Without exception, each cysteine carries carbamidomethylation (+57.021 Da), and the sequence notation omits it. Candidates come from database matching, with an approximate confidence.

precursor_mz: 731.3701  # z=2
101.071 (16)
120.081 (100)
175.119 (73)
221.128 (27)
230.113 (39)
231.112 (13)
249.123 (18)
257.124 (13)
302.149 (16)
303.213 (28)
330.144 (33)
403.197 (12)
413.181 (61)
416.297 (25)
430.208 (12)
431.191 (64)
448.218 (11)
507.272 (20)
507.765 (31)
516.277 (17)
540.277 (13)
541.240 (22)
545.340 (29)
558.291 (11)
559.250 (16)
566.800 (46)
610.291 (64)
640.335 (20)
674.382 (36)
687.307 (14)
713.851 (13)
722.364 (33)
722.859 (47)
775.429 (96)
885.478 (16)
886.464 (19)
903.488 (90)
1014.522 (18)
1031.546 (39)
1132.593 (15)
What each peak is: {"101.071": "Q immonium", "120.081": "F immonium", "175.119": "y(1)", "221.128": "internal-FT-CO", "230.113": "internal-TQ", "231.112": "internal-FT-H2O", "249.123": "internal-FT", "257.124": "internal-QQ", "302.149": "a(3)", "303.213": "y(2)", "330.144": "b(3)", "403.197": "a(4)", "413.181": "b(4)-H2O", "416.297": "y(3)", "431.191": "b(4)", "448.218": "internal-AFTQ", "507.272": "y(8)-H2O++", "507.765": "y(8)-NH3++", "516.277": "y(8)++", "541.240": "b(5)-H2O", "545.340": "y(4)", "558.291": "y(9)-NH3++", "559.250": "b(5)", "566.800": "y(9)++", "640.335": "y(10)++", "674.382": "y(5)", "687.307": "b(6)", "722.364": "parent-H2O++", "722.859": "parent-NH3++", "775.429": "y(6)", "885.478": "y(7)-H2O", "886.464": "y(7)-NH3", "903.488": "y(7)", "1014.522": "y(8)-NH3", "1031.546": "y(8)", "1132.593": "y(9)"}
Best hit: [Gln->pyro-Glu]-QAFTQQTEELKR
How sure: confident, 99%
Modified residues: cyclisation to pyroglutamate on the N-terminus
Precursor error: -0.2 ppm
Share of listed intensity explained: 92%
Source protein: Myosin-3 (MYH3, P11055)
Protein's organism: Homo sapiens
Order not fixed by the main ion series: Q1-A2

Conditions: The sample was taken from Homo sapiens. Sample details: method: strong cation exchange fractionation; extract: strong cation exchange peptide fraction; fraction: SCX fraction 3. Enzyme: trypsin. Fragmentation by HCD.